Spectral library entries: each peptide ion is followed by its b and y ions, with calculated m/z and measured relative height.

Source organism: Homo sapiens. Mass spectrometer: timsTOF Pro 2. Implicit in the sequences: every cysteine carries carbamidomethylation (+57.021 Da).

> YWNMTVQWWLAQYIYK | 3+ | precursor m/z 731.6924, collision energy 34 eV
785.419;100 = y6,
898.503;96 = y7,
464.193;72 = b3,
1084.583;66 = y8,
595.233;55 = b4,
714.382;51 = y5,
795.349;51 = b6,
423.260;49 = y3,
350.150;43 = b2,
310.176;40 = y2,
923.408;40 = b7,
1398.720;38 = y10,
1295.567;23 = b9,
586.324;21 = y4

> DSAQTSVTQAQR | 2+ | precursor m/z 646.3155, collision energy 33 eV
1018.528;100 = y9,
374.215;85 = y3,
502.273;81 = y4,
402.162;72 = b4,
890.469;63 = y8,
1089.565;43 = y10,
503.210;40 = b5,
603.321;40 = y5,
702.389;32 = y6,
789.421;31 = y7,
590.242;16 = b6

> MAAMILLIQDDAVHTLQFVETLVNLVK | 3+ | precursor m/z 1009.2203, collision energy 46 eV
572.377;100 = y5,
246.181;92 = y2,
820.972;90 = y14^2,
473.308;85 = y4,
1311.249;83 = y23^2,
1254.707;81 = y22^2,
985.557;78 = b9,
645.377;73 = y11^2,
1014.619;73 = y9,
1161.688;73 = y10,
274.122;63 = b3,
786.508;63 = y7,
405.162;59 = b4,
1021.052;58 = y18^2,
1447.807;49 = y26^2,
518.247;44 = b5,
1141.623;42 = y20^2,
631.331;39 = b6,
1198.165;20 = y21^2,
359.265;19 = y3,
685.461;19 = y6,
744.415;19 = b7,
915.551;19 = y8,
1402.830;19 = y12,
1085.081;17 = y19^2

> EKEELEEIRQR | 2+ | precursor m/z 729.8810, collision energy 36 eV
572.363;100 = y4,
516.230;97 = b4,
1284.643;90 = b10,
387.187;69 = b3,
459.279;51 = y3,
887.399;46 = b7,
1000.483;33 = b8,
701.405;19 = y5,
943.532;16 = y7,
830.448;15 = y6

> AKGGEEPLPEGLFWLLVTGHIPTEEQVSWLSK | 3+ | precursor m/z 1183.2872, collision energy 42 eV
1674.861;100 = y30^2,
572.267;86 = b6,
1270.681;67 = y22^2,
969.522;66 = b18^2,
620.340;63 = y5,
1123.104;63 = b21^2,
1185.628;63 = y20^2,
998.033;62 = b19^2,
234.145;56 = y2,
1553.796;49 = y13,
347.229;43 = y3,
1066.562;37 = b20^2,
1303.653;26 = y11,
782.404;23 = b8,
777.402;16 = y13^2,
1416.737;14 = y12,
847.467;13 = y7,
1488.797;12 = y26^2

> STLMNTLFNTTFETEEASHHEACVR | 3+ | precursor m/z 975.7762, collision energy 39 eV
1139.513;100 = y19^2,
1082.971;99 = y18^2,
302.171;74 = b3,
952.416;73 = y16^2,
598.267;69 = y10^2,
498.227;66 = y8^2,
1009.437;66 = y17^2,
908.455;61 = b8,
434.218;54 = y3,
648.302;49 = b6,
1369.121;49 = y23^2,
433.212;48 = b4,
1195.527;45 = y10,
1190.037;35 = y20^2,
1247.059;32 = y21^2,
908.416;29 = y7,
662.789;28 = y11^2,
771.357;28 = y6,
547.254;15 = b5,
901.892;14 = y15^2,
1324.570;14 = y11,
1312.579;13 = y22^2,
505.255;12 = y4,
1554.660;12 = y13

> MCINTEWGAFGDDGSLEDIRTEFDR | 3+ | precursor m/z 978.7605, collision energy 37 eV
620.253;100 = b5,
1208.538;72 = y21^2,
1093.493;63 = y19^2,
1000.453;62 = y18^2,
719.352;48 = y12^2,
936.424;44 = y16^2,
405.162;43 = b3,
1249.534;43 = b22^2,
292.078;39 = b2,
1051.517;30 = y8,
1322.102;28 = y23^2,
992.396;27 = b8,
526.262;23 = y8^2,
519.205;21 = b4,
971.943;10 = y17^2,
1402.117;10 = y24^2

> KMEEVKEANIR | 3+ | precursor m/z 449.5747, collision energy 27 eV
602.326;100 = y5,
473.283;56 = y4,
730.421;34 = y6,
365.714;23 = y6^2,
479.769;23 = y8^2,
609.811;23 = y10^2,
544.291;21 = y9^2,
617.296;18 = b5,
402.246;15 = y3,
415.248;14 = y7^2,
288.203;10 = y2,
829.489;9 = y7,
958.532;9 = y8,
389.185;4 = b3